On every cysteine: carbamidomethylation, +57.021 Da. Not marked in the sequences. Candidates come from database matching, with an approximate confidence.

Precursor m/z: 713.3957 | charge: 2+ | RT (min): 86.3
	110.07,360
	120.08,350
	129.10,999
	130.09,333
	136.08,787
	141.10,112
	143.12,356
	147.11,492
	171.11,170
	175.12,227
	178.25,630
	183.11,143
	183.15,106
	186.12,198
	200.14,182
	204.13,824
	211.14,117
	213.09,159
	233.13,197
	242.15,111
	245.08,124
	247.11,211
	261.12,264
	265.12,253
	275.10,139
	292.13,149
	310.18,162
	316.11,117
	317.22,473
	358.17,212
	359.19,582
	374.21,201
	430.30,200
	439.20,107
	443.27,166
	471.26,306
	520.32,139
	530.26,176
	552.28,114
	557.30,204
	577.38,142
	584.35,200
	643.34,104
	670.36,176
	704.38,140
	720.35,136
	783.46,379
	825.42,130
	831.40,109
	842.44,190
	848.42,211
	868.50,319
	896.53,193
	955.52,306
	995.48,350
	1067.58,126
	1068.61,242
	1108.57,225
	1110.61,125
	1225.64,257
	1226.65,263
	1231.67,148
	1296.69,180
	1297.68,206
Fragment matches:
- y1-H2O, 129.10
- immonium Y, 136.08
- y3, 359.19
- y1, 147.11
- y1-NH3, 130.09
- y9, 955.52
- b4, 471.26
- y10, 1068.61
- b3, 358.17
- internal PYI, 374.21
- b5, 584.35
- b8, 896.53
- y8, 842.44
- y5, 530.26
- a4, 443.27
- y11, 1231.67
- parent-H2O 2+, 704.38
- y8-NH3, 825.42
- internal AIG, 242.15
- y6, 643.34
Leading candidate: PPYIIQAIGNPDK
Match confidence: strong
Runners-up: none in contention
PTMs: none; Molecular formula: C66H104N16O19; Monoisotopic mass: 1424.7664 Da; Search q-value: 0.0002; Observed mass: 1424.777 Da; Cleavage: one end was not made by the enzyme
Probable co-eluting peptide: KADEIYQFLLGK, charge 2, m/z 712.89; its peaks: b2 200.14, y2 204.13, y3 317.22, y4 430.30, b5 557.30, y5 577.38, b7 848.42, b8 995.48, b9 1108.57, y10 1225.64, y11 1296.69

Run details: organism=Moorella thermoacetica ATCC 39073. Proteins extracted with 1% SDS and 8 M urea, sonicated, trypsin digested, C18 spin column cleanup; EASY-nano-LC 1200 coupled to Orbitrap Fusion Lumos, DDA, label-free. Sample conditions: strain: ATCC 39073. Proteolytic enzyme: trypsin. Instrument: Orbitrap Fusion Lumos, HCD.